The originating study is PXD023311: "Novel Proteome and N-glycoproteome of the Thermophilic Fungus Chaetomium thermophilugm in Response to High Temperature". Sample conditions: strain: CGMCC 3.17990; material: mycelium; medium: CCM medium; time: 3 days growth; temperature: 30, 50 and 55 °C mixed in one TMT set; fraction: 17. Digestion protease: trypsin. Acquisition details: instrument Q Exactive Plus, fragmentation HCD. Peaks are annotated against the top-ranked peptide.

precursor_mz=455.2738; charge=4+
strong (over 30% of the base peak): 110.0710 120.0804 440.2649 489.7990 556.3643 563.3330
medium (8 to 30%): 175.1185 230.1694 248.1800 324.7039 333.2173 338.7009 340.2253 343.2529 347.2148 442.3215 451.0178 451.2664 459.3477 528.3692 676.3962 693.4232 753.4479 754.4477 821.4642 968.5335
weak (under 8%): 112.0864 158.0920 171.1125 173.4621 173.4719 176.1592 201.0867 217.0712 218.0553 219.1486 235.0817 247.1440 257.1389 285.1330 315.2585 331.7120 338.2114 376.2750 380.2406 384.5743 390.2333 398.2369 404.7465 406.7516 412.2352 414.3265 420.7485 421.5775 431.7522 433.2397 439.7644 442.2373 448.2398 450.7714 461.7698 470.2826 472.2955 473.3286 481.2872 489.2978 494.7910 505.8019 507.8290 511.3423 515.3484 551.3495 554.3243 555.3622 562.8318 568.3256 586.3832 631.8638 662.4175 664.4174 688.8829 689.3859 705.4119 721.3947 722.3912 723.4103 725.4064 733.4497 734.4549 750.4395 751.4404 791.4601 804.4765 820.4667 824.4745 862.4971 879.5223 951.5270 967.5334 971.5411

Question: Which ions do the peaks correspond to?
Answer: 175.1185 [y1 +R], 340.2253 [y3(2+) +FK(+229.16)], 404.7465 [y4(2+) +E], 879.5223 [y5 +A], 440.2649 [y5(2+)], 489.7990 [y6(2+) +V], 563.3330 [y7(2+) +F], 631.8638 [y8(2+) +H], 421.5775 [y8(3+)], 688.8829 [y9(2+) +N], 343.2529 [b1 +(+229.16)-L], 442.3215 [b2 +V], 556.3643 [b3 +N], 693.4232 [b4 +H], 347.2148 [b4(2+)], 420.7485 [b5(2+) +F], 470.2826 [b6(2+) +V], 505.8019 [b7(2+) +A], 158.0920 [y1-17], 515.3484 [y2-17], 662.4175 [y3-17], 331.7120 [y3-17(2+)], 791.4601 [y4-17], 862.4971 [y5-17], 431.7522 [y5-17(2+)], 481.2872 [y6-17(2+)], 554.3243 [y7-18(2+)], 676.3962 [b4-17], 338.2114 [b4-18(2+)], 338.7009 [b4-17(2+)], 412.2352 [b5-17(2+)], 461.7698 [b6-17(2+)], 315.2585 [a1], 414.3265 [a2], 528.3692 [a3], 450.7714 [precursor-18(4+)], 451.0178 [precursor-17(4+)], 171.1125 [int VA], 201.0867 [int AE], 219.1486 [int FV-28], 247.1440 [int FV], 257.1389 [int HF-28], 285.1330 [int HF], 705.4119 [int AEFK(+229.16)], 110.0710 [immonium H], 112.0864 [immonium R-17], 120.0804 [immonium F], 230.1694 [cleaved tag], 451.2664 [precursor-17(4+) iso1], 689.3859 [y9(2+) iso1]

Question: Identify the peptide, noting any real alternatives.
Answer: (+229.16)-LVNHFVAEFK(+229.16)R
Assignment confidence: 99%
Runners-up: none found

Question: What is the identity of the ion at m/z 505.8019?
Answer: mz=505.8019; ion=b7(2+); description=the first 7 residues (LVNHFVA), charge 2+

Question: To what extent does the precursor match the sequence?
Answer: The theoretical m/z is 455.2752, which gives an error of -3.1 ppm.